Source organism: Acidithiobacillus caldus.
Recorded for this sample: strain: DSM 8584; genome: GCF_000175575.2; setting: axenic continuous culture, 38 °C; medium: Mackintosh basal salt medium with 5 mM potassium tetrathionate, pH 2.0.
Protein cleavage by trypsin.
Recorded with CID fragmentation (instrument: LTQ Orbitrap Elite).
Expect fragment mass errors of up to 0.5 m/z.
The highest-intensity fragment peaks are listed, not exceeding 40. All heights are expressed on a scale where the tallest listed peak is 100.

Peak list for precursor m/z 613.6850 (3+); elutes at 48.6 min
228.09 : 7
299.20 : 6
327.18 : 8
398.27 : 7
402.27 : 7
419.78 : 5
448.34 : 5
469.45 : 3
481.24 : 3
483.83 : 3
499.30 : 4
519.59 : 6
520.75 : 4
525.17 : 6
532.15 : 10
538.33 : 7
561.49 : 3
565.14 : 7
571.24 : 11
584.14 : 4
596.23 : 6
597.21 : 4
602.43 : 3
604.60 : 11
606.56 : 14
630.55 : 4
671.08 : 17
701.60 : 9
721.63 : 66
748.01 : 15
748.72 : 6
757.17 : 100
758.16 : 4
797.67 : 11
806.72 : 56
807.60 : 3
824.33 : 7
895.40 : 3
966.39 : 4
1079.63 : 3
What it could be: {"AGVVATEPTVAQLDALRK": "90%"}
Theoretical neutral mass: 1838.0262 Da
Precursor error: +3.8 ppm
Share of listed intensity explained: 71%
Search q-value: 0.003
Protein match: Signal peptide peptidase SppA (BAE27_04915, A0A1E7YPD6)
Organism: Acidithiobacillus caldus
Observed mass: 1838.033 Da
Stretches of unproven order: A1-G2, P8-L13, D14-K18
Fragment annotation:
b3: 228.09
a4: 299.20
b4: 327.18
b6: 499.30
y15-H2O+++: 532.15
y16+++: 571.24
y5: 602.43
y11++: 606.56
y12++: 671.08
y13++: 721.63
y14-H2O++: 748.01
y14++: 757.17
y15-H2O++: 797.67
y15++: 806.72